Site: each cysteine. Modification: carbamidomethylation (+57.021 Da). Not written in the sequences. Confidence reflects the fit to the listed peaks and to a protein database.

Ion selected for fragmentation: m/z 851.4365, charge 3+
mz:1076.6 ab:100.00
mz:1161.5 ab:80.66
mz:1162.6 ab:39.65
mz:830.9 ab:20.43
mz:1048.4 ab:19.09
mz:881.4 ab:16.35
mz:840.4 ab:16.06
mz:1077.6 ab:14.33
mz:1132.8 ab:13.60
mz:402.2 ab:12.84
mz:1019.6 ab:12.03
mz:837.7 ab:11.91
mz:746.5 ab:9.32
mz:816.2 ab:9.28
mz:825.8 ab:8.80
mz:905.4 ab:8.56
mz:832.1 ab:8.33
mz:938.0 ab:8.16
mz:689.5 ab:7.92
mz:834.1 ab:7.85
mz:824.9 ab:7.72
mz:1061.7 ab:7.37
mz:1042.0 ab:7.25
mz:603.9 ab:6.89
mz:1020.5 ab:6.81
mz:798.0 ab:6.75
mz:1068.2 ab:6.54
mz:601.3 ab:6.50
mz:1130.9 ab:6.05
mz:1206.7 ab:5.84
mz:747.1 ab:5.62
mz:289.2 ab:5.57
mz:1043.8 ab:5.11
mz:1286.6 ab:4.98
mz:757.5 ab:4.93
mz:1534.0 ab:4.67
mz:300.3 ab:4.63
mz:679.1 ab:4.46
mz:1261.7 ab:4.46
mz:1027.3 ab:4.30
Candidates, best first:
* ACGLGGYLLGVNPFNQPGVEAYKK, 90%
Modifications: only the fixed ones
Elemental formula: C116H178N30O33S
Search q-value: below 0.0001
Marked peaks: 1161.5 [y22 2+] | 881.4 [y16 2+] | 1132.8 [y21 2+] | 402.2 [b4] | 1019.6 [y9] | 746.5 [y13 2+] | 905.4 [b9] | 938.0 [y17 2+] | 689.5 [y12 2+] | 824.9 [y15 2+] | 1061.7 [b11] | 1020.5 [y9 isotope] | 289.2 [b3] | 1534.0 [b15]

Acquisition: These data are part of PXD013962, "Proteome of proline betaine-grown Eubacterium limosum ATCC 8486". Source organism: Eubacterium limosum. The study asks which enzymes let the human gut acetogen Eubacterium limosum demethylate proline betaine to N-methyl proline. Cells grown on defined medium with proline betaine were profiled by proteomics, and the proteomes were compared with lactate-grown cells to find the proline betaine:tetrahydrofolate methyltransferase system. Sample details: strain: ATCC 8486; material: cells; medium: defined medium with 50 mM proline betaine; treatment: growth substrate proline betaine. For digestion, trypsin was used. The mass spectrometer was Orbitrap Fusion. Expect fragment mass errors of up to 0.5 m/z.